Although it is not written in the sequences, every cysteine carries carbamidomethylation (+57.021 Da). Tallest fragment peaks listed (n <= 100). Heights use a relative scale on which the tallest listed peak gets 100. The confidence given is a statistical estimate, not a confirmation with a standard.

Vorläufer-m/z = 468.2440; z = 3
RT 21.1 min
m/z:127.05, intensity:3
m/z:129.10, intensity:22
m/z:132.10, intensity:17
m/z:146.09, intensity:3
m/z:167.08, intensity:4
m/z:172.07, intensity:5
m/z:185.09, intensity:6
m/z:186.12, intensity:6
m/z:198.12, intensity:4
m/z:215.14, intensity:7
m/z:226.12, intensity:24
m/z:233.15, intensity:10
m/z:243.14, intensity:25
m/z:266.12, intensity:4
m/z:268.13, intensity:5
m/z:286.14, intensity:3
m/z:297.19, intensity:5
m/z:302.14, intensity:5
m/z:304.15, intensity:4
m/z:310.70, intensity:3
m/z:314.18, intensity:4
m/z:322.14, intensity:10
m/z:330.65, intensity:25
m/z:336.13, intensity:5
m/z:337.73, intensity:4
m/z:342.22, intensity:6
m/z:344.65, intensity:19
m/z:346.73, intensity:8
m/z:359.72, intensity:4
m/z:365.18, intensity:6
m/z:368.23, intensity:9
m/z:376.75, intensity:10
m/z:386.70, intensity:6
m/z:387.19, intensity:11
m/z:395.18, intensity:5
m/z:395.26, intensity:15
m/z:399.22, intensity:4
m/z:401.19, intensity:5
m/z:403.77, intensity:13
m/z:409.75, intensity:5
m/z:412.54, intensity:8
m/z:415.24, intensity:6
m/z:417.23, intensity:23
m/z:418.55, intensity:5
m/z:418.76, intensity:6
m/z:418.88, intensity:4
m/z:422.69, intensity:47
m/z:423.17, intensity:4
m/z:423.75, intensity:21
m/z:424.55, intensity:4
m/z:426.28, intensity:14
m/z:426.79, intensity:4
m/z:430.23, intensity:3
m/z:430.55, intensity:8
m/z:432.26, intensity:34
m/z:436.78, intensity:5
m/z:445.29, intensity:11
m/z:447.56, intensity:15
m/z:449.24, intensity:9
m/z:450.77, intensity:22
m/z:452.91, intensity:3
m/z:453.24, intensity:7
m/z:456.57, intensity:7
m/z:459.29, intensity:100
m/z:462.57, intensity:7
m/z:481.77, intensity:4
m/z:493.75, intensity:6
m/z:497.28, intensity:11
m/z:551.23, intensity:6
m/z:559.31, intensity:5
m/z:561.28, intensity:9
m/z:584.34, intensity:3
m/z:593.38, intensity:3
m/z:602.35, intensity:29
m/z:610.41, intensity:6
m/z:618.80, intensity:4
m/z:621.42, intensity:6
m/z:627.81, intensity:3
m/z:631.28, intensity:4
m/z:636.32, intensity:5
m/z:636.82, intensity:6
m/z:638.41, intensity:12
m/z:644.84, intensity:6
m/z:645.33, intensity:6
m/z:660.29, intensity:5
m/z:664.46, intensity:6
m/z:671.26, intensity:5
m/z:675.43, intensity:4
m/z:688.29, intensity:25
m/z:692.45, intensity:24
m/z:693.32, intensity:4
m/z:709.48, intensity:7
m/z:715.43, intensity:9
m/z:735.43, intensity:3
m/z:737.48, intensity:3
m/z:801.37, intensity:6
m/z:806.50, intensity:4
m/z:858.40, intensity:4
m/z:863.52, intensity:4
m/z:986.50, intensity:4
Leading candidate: GGGNHQHIGKPSTI (prob. 99%)
Formula: C59H95N21O19 | Calculated mass: 1401.7113 Da | Intensity explained: 27% | Peptide ends: one end was not made by the enzyme | Order not fixed by the main ion series: P11-S12
Interpreted peaks: 132.10 [y1] | 233.15 [y2] | 417.23 [y4] | 602.35 [y6] | 715.43 [y7] | 559.31 [y10²⁺] | 644.84 [y12²⁺] | 430.23 [y12³⁺] | 449.24 [y13³⁺] | 172.07 [b3] | 423.17 [b5] | 551.23 [b6] | 688.29 [b7] | 344.65 [b7²⁺] | 801.37 [b8] | 401.19 [b8²⁺] | 858.40 [b9] | 986.50 [b10] | 493.75 [b10²⁺] | 636.32 [b13²⁺] | 215.14 [y2-H2O] | 399.22 [y4-H2O] | 584.34 [y6-H2O] | 481.77 [y9-H2O²⁺] | 671.26 [b7-NH3] | 336.13 [b7-NH3²⁺] | 627.81 [b13-NH3²⁺] | 395.18 [a5] | 660.29 [a7] | 462.57 [parent-NH3³⁺] | 268.13 [int(PST-H2O)] | 286.14 [int(PST)] | 636.82 [b13²⁺+i]

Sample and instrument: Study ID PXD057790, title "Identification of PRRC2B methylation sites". The material is from Homo sapiens. Recorded for this sample: strain: HEK 293T; extract: chymotrypsin digest. Proteins were proteolysed with chymotrypsin. MS2 spectra: HCD, acquired on Q Exactive.